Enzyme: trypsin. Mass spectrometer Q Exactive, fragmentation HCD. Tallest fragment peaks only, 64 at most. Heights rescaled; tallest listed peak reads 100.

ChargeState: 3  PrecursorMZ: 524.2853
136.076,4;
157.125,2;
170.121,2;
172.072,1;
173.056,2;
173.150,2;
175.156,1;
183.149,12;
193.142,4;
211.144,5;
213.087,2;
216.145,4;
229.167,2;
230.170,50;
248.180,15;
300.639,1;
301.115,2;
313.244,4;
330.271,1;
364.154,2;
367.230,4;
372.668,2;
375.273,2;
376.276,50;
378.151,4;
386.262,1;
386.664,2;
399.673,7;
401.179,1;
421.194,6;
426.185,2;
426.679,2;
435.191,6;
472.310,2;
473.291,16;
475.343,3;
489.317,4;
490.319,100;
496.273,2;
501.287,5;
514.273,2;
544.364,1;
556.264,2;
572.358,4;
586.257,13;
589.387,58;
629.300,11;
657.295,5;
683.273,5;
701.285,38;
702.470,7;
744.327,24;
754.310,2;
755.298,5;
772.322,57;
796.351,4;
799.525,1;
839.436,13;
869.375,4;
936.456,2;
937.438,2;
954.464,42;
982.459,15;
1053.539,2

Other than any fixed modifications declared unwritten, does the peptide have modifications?
Yes. Modification list: a TMT 6/10/11-plex tag on K12.

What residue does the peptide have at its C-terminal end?
The residue is lysine (K).

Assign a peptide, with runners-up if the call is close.
DGQERDAPIVNK[TMT6plex] - 99%

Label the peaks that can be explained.
376.276 -> y1 | 490.319 -> y2 | 589.387 -> y3 | 702.470 -> y4 | 799.525 -> y5 | 173.056 -> b2 | 301.115 -> b3 | 586.257 -> b5 | 701.285 -> b6 | 772.322 -> b7 | 386.664 -> b7^2 | 869.375 -> b8 | 435.191 -> b8^2 | 982.459 -> b9 | 472.310 -> y2-H2O | 473.291 -> y2-NH3 | 572.358 -> y3-NH3 | 683.273 -> b6-H2O | 754.310 -> b7-H2O | 755.298 -> b7-NH3 | 378.151 -> b7-NH3^2 | 426.185 -> b8-H2O^2 | 426.679 -> b8-NH3^2 | 744.327 -> a7 | 954.464 -> a9 | 183.149 -> int. PI-CO | 211.144 -> int. PI | 401.179 -> int. ERD | 230.170 -> tag ion

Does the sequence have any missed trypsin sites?
After R5; 1 in total.

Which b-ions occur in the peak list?
b2, b3, b5, b6, b7, b8 and b9.

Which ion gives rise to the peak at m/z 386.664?
The signal at m/z 386.664 is annotated b7^2: the first 7 residues (DGQERDA), charge 2+.